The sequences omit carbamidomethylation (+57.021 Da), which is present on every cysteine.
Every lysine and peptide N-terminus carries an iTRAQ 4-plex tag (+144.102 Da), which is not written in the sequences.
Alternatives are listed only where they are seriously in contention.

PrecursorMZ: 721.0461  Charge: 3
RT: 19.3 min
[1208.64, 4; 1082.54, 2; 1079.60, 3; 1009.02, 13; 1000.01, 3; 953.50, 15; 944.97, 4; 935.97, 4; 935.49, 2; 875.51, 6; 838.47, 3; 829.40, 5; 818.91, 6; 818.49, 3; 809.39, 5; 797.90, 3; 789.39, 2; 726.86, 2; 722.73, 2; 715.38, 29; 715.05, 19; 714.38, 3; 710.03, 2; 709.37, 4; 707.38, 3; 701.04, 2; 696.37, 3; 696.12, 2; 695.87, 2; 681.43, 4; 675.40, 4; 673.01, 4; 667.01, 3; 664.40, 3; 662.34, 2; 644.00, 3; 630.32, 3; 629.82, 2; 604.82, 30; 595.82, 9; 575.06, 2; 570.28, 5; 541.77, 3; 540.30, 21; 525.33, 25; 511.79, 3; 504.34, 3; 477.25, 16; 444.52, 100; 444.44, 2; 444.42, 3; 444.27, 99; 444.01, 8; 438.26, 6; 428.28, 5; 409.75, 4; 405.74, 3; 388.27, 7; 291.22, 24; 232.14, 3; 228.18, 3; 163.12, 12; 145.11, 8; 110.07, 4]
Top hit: SKGNYDEGFGHRPHK
ID confidence: almost certain, 99%
PTMs: only the fixed ones
Monoisotopic mass: 2160.1190 Da
Mass error: -1.2 ppm
Cleavages seen: 13 of 14
Taxon: Homo sapiens
Precursor neutral mass: 2160.116 Da
Order taken from the database: G3-N4
Explained peaks: 291.22 (y1), 428.28 (y2), 525.33 (y3), 681.43 (y4), 818.49 (y5), 409.75 (y5 2+), 875.51 (y6), 438.26 (y6 2+), 511.79 (y7 2+), 1079.60 (y8), 540.30 (y8 2+), 1208.64 (y9), 604.82 (y9 2+), 662.34 (y10 2+), 829.40 (y13 2+), 644.00 (y14 3+), 232.14 (b1), 504.34 (b2), 675.40 (b4), 838.47 (b5), 953.50 (b6), 477.25 (b6 2+), 1082.54 (b7), 570.28 (b8 2+), 818.91 (b12 2+), 935.97 (b14 2+), 664.40 (y4-NH3), 595.82 (y9-H2O 2+), 935.49 (b6-H2O), 715.05 (p-H2O 3+), 715.38 (p-NH3 3+), 444.27 (int KGN), 110.07 (imm H), 145.11 (whole tag)

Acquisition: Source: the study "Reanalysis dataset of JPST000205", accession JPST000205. Sample species: Homo sapiens. Conditions of this sample: strain: HCT116; material: cells; health: colorectal cancer; itraq mix: metastatic clone (116, 117) vs non-metastatic parent clone (114, 115). The digesting enzyme was trypsin. Acquisition instrument: LTQ Orbitrap Velos.